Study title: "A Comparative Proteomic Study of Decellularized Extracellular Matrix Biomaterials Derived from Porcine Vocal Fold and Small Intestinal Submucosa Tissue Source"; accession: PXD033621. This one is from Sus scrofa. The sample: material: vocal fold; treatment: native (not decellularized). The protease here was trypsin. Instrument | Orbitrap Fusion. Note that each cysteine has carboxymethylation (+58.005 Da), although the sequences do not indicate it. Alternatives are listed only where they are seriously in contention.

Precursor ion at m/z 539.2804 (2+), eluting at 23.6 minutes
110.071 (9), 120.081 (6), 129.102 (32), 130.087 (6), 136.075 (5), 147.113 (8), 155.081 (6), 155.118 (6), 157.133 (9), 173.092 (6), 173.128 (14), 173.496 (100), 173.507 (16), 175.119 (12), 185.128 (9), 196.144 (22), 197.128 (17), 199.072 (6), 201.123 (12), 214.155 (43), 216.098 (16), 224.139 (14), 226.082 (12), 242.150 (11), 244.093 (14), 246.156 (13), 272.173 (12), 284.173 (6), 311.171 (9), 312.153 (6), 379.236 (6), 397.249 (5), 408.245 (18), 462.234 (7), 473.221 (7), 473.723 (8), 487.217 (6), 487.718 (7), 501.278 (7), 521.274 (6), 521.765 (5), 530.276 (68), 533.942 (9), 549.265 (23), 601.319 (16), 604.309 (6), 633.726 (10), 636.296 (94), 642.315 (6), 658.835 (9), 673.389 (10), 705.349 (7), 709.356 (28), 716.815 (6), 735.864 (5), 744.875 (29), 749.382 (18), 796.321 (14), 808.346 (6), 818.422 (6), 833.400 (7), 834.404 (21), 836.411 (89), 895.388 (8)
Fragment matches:
y1 175.12
a2 214.16
b2-18 224.14
b2 242.15
y2 246.16
b3-18 311.17
b3-17 312.15
y4 462.23
p-18^2 530.28
y5 549.27
y6 636.30
y7 749.38
y8 836.41
Match: QISISSSEAR
Conf.: 99%
Modifications: none | Theoretical neutral mass: 1076.5462 Da | Precursor mass error: +0.0 ppm | Intensity explained: 39% | Bonds covered: 7 of 9 | Neutral mass: 1076.546 Da